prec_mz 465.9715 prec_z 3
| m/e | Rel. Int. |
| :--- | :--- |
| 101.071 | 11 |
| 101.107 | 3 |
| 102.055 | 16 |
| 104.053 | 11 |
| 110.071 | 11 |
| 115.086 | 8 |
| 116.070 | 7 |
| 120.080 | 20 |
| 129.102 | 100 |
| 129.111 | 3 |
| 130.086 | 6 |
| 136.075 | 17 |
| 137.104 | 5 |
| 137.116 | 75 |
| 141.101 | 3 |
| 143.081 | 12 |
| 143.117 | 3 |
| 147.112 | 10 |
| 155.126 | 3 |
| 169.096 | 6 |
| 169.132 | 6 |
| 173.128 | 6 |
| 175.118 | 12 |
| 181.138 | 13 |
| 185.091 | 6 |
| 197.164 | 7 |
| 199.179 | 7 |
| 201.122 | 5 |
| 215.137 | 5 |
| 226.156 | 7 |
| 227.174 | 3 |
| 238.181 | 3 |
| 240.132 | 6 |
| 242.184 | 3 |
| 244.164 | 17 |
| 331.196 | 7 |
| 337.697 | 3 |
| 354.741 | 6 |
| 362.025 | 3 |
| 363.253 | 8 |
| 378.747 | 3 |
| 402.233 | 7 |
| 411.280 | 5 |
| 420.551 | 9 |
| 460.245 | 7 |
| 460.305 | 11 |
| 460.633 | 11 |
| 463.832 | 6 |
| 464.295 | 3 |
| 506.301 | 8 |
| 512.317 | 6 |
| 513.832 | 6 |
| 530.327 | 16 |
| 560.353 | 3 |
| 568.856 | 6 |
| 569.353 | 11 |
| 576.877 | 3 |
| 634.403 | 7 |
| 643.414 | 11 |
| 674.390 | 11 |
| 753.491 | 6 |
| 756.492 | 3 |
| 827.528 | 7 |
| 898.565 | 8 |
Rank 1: KLQKAALLKASPK
Estimated probability: 0.99
Molecular formula: C64H118N18O16; Backbone bonds with an ion: 12 of 12; Protein: Large ribosomal subunit protein eL14 (RPL14, P50914); Residues: 129-141; Taxon: Homo sapiens; Observed mass: 1394.893 Da; Residues the ladder does not order: none
What each peak is:
147.112 y1
244.164 y2
331.196 y3
402.233 y4
530.327 y5
643.414 y6
756.492 y7
378.747 y7 2+
827.528 y8
898.565 y9
513.832 y10 2+
634.403 y12 2+
242.184 b2
753.491 b7
576.877 b11 2+
129.102 y1-H2O
130.086 y1-NH3
226.156 y2-H2O
512.317 y5-H2O
568.856 y11-H2O 2+
569.353 y11-NH3 2+
101.107 a1
101.071 imm(Q)

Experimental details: Sample species: Homo sapiens. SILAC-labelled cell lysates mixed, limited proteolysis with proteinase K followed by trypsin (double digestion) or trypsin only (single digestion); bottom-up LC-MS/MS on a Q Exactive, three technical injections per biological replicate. Cleaved with trypsin. The data were collected using HCD fragmentation.